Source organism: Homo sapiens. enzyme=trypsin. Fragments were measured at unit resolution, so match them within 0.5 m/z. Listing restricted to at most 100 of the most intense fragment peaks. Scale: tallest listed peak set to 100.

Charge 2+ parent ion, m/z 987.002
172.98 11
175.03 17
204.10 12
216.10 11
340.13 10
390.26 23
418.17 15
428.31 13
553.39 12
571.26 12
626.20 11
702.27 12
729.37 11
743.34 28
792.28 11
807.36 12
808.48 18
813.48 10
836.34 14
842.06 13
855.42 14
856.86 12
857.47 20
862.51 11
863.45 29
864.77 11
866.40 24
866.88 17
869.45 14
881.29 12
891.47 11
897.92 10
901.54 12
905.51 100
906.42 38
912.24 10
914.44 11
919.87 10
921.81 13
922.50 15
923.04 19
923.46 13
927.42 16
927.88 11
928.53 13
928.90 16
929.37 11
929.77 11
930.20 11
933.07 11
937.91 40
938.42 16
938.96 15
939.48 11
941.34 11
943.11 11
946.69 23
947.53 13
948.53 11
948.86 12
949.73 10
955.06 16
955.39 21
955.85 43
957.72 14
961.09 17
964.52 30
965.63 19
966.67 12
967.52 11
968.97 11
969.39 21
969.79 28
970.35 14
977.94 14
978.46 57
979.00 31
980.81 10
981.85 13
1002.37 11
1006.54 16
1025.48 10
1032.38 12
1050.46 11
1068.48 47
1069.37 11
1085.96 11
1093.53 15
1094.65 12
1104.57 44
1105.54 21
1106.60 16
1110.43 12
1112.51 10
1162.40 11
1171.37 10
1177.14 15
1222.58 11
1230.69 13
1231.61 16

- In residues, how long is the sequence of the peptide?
  It contains 19 residues.

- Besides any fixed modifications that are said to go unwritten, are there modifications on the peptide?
  No, none to report.

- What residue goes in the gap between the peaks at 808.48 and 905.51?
  Here the gap is 97.03, a match for proline (P) with its residue mass of 97.05.

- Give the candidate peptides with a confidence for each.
  KLSLEGDHSTPPSAYGSVK [0.99]

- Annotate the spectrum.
  905.51 is y9 | 1068.48 is b10 | 906.42 is y9 M+1 | 863.45 is b8-NH3 | 743.34 is b7 | 866.40 is y17 2+ | 390.26 is y4 | 808.48 is y8 | 1006.54 is y10 | 1093.53 is y11 | 977.94 is precursor-H2O 2+ | 1230.69 is y12 | 553.39 is b5-H2O or y5 | 1094.65 is y11 M+1 | 571.26 is b5 | 1069.37 is b10 M+1 | 862.51 is b8-H2O